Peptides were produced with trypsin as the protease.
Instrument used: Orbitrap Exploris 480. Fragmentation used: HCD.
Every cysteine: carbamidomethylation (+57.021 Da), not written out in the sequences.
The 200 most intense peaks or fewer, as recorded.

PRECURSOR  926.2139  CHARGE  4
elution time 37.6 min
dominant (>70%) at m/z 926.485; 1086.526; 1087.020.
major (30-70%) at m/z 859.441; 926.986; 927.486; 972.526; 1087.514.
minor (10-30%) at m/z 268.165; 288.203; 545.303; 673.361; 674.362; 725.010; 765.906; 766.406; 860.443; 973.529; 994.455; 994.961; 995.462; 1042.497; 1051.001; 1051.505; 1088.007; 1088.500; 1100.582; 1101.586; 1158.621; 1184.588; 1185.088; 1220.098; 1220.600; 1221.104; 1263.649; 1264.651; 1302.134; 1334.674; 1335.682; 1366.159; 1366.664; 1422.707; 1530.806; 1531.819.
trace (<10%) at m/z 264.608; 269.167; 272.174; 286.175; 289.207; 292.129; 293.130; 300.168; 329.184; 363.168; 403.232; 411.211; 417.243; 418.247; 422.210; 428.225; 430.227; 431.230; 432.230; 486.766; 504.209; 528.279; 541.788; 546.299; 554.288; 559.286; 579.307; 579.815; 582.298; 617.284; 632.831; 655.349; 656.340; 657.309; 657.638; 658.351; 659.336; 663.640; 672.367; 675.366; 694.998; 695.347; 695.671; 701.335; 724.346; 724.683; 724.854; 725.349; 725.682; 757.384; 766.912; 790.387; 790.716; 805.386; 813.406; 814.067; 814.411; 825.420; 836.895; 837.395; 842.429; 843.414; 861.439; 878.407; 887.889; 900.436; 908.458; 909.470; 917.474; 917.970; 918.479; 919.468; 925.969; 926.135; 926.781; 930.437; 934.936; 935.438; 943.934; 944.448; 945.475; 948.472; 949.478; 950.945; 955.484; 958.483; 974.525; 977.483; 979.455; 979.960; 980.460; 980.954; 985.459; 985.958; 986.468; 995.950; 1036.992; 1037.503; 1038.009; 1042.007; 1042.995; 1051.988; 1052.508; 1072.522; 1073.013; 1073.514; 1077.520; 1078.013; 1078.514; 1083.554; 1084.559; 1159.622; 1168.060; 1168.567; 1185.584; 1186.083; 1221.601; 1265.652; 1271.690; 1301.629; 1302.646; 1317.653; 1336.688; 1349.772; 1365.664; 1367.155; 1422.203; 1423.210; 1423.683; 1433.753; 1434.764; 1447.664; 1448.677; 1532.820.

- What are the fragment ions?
  b3-H2O 268.165; b3-H2O isotope 269.167; internal LW-CO 272.174; b3 286.175; y2 288.203; y2 isotope 289.207; internal YQ 292.129; internal YQ isotope 293.130; internal LW 300.168; internal AYQ 363.168; y3 417.243; y3 isotope 418.247; internal QLW 428.225; y6 2+ 430.227; internal PVAY 431.230; internal PVAY isotope 432.230; y7 2+ 486.766; y4-NH3 528.279; y8-H2O 2+ 541.788; y4 545.303; internal PVAYQ 559.286; y5-H2O 655.349; y5-NH3 656.340; y10-NH3 2+ 659.336; internal PVAYQL 672.367; y5 673.361; y5 isotope 674.362; y5 2nd isotope 675.366; b14 2+ 724.346; b22 3+ 724.683; y12-NH3 2+ 757.384; y12 2+ 765.906; y12 2+ isotope 766.406; y12 2+ 2nd isotope 766.912; b17 2+ 836.895; y6 859.441; y6 isotope 860.443; b28 3+ 948.472; b19 2+ 950.945; y7 972.526; y7 isotope 973.529; y7 2nd isotope 974.525; b20-H2O 2+ 985.459; b20-H2O 2+ isotope 985.958; b20-H2O 2+ 2nd isotope 986.468; b20 2+ 994.455; b20 2+ isotope 994.961; b20 2+ 2nd isotope 995.462; b21-H2O 2+ 1042.007; b21 2+ 1051.001; b21 2+ isotope 1051.505; b22-H2O 2+ 1077.520; b22-H2O 2+ isotope 1078.013; b22-H2O 2+ 2nd isotope 1078.514; y8-NH3 1083.554; y8-NH3 isotope 1084.559; b22 2+ 1086.526; b22 2+ isotope 1087.020; b22 2+ 2nd isotope 1087.514; b22 2+ 3rd isotope 1088.007; y8 1100.582; y8 isotope 1101.586; b24 2+ 1184.588; b24 2+ isotope 1185.088; b24 2+ 2nd isotope 1185.584; b24 2+ 3rd isotope 1186.083; b25 2+ 1220.098; b25 2+ isotope 1220.600; b25 2+ 2nd isotope 1221.104; b25 2+ 3rd isotope 1221.601; y9 1263.649; y9 isotope 1264.651; y9 2nd isotope 1265.652; b26 2+ 1301.629; b26 2+ isotope 1302.134; b26 2+ 2nd isotope 1302.646; y10-NH3 1317.653; y10 1334.674; y10 isotope 1335.682; y10 2nd isotope 1336.688; b27 2+ 1365.664; b27 2+ isotope 1366.159; b27 2+ 2nd isotope 1366.664; b27 2+ 3rd isotope 1367.155; b28 2+ 1422.203; b28 2+ isotope 1422.707; b28 2+ 2nd isotope 1423.210; y11 1433.753; y11 isotope 1434.764; b14 1447.664; b14 isotope 1448.677; y12 1530.806; y12 isotope 1531.819; y12 2nd isotope 1532.820

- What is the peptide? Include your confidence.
  TLAMDAVQQAHSGHPGAPMSLAPVAYQLWQQELR
Estimated probability: 99%
Competing matches: nothing close

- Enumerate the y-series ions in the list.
  y2, y3, y4, y5, y6, y7, y8, y9, y10, y11 and y12.

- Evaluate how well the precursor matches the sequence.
  Theoretical m/z = 926.2133, thus error = +0.6 ppm.

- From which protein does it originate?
  Transketolase (BHS09_36875, A0AAE6KX26), residues 39 to 72 (shared; other genes: 1).

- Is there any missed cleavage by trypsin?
  No missed sites.